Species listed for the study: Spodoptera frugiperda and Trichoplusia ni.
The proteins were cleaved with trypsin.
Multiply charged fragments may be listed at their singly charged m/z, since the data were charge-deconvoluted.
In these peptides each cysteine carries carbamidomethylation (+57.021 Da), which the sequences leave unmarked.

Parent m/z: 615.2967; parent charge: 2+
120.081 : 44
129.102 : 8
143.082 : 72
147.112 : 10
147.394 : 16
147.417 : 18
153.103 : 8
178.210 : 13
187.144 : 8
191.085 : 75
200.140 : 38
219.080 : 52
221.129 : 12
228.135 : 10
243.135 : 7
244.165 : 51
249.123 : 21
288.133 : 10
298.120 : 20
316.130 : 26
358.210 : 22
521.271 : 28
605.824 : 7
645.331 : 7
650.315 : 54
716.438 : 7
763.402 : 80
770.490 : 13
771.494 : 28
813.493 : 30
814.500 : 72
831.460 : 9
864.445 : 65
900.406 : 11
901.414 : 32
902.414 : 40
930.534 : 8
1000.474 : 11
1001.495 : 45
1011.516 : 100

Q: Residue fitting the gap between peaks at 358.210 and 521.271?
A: The step is 163.061; tyrosine (Y) has residue mass 163.063 and matches it.

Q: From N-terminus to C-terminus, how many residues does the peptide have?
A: Number of residues: 10.

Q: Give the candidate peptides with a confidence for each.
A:
1) SMFTLEYNPK - near certain, 99%

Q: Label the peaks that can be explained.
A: 1011.516 y8, 763.402 y6, 191.085 a2, 864.445 y7, 650.315 y5, 219.080 b2, 244.165 y2, 120.081 immonium F, 521.271 y4, 358.210 y3, 249.123 internal FT, 221.129 internal FT-28, 147.112 y1, 129.102 y1-18, 243.135 internal LE

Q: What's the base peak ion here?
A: The ion at m/z 1011.516 is y8, corresponding to the last 8 residues (FTLEYNPK), charge 1+.